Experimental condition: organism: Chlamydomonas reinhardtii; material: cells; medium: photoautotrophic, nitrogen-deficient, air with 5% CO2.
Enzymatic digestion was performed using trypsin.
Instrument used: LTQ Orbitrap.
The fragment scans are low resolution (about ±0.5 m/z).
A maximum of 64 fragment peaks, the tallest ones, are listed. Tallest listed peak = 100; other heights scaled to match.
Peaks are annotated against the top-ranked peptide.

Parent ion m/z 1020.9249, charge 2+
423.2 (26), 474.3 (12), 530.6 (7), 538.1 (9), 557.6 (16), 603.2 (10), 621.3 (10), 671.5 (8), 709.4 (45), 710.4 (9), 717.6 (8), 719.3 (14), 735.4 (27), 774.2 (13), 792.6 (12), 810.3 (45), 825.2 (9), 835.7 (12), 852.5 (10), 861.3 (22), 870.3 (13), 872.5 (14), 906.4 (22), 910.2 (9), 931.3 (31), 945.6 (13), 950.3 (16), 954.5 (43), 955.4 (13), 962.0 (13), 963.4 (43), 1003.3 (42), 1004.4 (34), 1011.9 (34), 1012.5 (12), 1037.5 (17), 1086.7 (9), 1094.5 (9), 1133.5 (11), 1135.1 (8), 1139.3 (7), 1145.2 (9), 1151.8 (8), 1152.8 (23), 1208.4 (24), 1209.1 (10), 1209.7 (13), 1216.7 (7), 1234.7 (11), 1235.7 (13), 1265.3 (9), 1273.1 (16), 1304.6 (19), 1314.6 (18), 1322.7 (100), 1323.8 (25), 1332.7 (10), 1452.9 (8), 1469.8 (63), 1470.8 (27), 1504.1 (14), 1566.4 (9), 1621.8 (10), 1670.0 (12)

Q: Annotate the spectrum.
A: y3 +TFR (423.2), y4 +D (538.1), y6 +GN (709.4), y7 +T (810.3), y10 +GGL (1037.5), y11 +G (1094.5), y12 +G (1151.8), y13 +G (1208.4), y15 +GG (1322.7), y16 +F (1469.8), y18 +SL (1670.0), y18 2+ (835.7), b6 (719.3), b15 (1332.7), y16-NH3 (1452.9), b5-H3PO4 (474.3), b6-H3PO4 (621.3), b9-H2O (872.5), b12-H3PO4 (963.4), b15-H3PO4 (1234.7), b15-H2O (1314.6), b19-H3PO4 (1621.8), b8-H3PO4 or y16 2+ (735.4), b11-H3PO4 or y8-NH3 (906.4), b14-H3PO4 or y12-H2O (1133.5), y15-H2O or a15 (1304.6), prec-H2O 2+ (1011.9), y6 13C (710.4), y15 13C (1323.8), y16 13C (1470.8)

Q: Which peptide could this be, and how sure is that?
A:
#1 GM[Oxidation]S[Phospho]SLFGGGGGGGLTGNDTFR (confidence 85%)
#2 GM[Oxidation]SS[Phospho]LFGGGGGGGLTGNDTFR (confidence 15%)
Same sequence; the site is what is uncertain.

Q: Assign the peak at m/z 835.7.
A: m/z 835.7: y18 2+, the last 18 residues (SLFGGGGGGGLTGNDTFR), charge 2+.

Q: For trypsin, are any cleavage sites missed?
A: No missed sites.

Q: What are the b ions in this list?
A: b6 and b15.

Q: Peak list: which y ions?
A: y3, y4, y6, y7, y10, y11, y12, y13, y15, y16 and y18.